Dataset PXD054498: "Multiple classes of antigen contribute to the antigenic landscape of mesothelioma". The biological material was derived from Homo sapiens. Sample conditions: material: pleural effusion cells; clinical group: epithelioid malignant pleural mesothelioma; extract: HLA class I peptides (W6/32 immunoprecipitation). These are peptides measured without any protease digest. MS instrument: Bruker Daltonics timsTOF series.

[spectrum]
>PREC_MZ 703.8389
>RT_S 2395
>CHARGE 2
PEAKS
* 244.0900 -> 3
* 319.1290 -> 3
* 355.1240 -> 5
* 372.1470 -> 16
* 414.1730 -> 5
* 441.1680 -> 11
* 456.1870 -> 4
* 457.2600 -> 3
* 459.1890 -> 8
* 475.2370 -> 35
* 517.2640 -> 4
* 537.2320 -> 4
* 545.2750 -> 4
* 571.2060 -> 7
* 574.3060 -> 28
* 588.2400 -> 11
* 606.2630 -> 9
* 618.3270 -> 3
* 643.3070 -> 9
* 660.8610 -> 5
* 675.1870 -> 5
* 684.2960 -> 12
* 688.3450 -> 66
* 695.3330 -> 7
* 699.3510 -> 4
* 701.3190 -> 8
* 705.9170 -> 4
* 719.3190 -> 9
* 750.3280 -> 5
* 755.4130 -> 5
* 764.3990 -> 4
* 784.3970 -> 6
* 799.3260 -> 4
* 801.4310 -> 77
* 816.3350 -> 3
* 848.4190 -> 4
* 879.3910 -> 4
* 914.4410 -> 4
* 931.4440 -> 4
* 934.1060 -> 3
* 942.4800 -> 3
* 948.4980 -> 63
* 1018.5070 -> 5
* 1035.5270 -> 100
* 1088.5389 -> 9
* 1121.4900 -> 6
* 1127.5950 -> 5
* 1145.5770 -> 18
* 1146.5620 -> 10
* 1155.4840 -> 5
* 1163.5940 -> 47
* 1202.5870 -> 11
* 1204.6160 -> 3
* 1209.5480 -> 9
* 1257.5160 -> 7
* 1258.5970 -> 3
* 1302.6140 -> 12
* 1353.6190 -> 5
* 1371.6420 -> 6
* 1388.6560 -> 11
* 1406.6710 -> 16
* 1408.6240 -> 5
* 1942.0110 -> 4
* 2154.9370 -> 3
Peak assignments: 475.2370: y3; 574.3060: y4; 688.3450: y5; 801.4310: y6; 948.4980: y7; 1035.5270: y8; 1163.5940: y9; 244.0900: b2; 372.1470: b3; 719.3190: b6; 1088.5389: b9; 1202.5870: b10; 784.3970: y6-NH3; 1018.5070: y8-NH3; 1145.5770: y9-H2O; 1146.5620: y9-NH3; 355.1240: b3-NH3; 441.1680: b4-H2O; 588.2400: b5-H2O; 701.3190: b6-H2O; 816.3350: b7-NH3; 914.4410: b8-H2O; 695.3330: precursor-NH3++; 1406.6710: precursor
Interpretation: NEQSFLNVRNW
Conf.: 99%
Mods: none; Chemical formula: C62H91N19O19; Calculated monoisotopic mass: 1405.6739 Da; Precursor mass error: -7.5 ppm; Explained intensity: 72%; Cleavages seen: 9 of 10; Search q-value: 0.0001; From protein: Ras-related protein Rab-27A (RAB27A, P51159); Location: 103-113; Residues whose order the peaks leave open: N1-E2